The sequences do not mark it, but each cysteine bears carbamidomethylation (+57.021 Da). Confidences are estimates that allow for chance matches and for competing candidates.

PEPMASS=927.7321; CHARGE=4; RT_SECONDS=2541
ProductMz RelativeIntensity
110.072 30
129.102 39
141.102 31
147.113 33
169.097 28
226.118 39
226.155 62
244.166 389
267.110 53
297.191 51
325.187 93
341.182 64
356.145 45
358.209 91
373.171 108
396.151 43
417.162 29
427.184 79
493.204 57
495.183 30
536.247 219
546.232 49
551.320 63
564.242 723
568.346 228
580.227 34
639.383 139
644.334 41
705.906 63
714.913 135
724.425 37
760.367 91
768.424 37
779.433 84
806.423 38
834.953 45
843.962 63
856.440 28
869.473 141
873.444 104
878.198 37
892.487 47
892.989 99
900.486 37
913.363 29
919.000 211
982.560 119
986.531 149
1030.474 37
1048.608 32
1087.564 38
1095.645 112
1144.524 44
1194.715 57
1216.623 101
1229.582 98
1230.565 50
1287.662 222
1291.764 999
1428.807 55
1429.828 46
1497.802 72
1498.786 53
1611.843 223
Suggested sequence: EKIWHHTFYNELRVAPEEHPVLLTEAPLNPK
Probability: 0.90
Elemental formula: C172H259N45O47; Monoisotopic mass: 3706.9260 Da; Precursor mass error: -7.2 ppm; Matched intensity: 58%; Bonds covered: 15 of 30; Precursor neutral mass: 3706.899 Da; Order not fixed by the main ion series: E1-A15, P27-L28
What each peak is: 110.072 (imm(H)) | 129.102 (y(1)-H2O) | 141.102 (AP-CO internal) | 147.113 (y(1)) | 169.097 (AP internal) | 226.155 (y(2)-H2O) | 244.166 (y(2)) | 267.110 (EH internal) | 325.187 (PLN internal) | 341.182 (y(3)-NH3) | 356.145 (PEE internal) | 358.209 (y(3)) | 396.151 (EEH internal) | 427.184 (APEE internal) | 493.204 (PEEH internal) | 551.320 (y(5)-NH3) | 568.346 (y(5)) | 639.383 (y(6)) | 705.906 (y(13)-H2O(2+)) | 714.913 (y(13)(2+)) | 768.424 (y(7)) | 779.433 (y(14)(2+)) | 834.953 (y(15)-H2O(2+)) | 843.962 (y(15)(2+)) | 869.473 (y(8)) | 892.487 (y(16)(2+)) | 892.989 (y(16)(2+) isotope) | 919.000 (y(17)-H2O(2+)) | 982.560 (y(9)) | 1095.645 (y(10)) | 1194.715 (y(11)) | 1291.764 (y(12)) | 1428.807 (y(13)) | 1498.786 (y(26)-H2O(2+))

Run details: Source organism: Homo sapiens. Fragmented by HCD.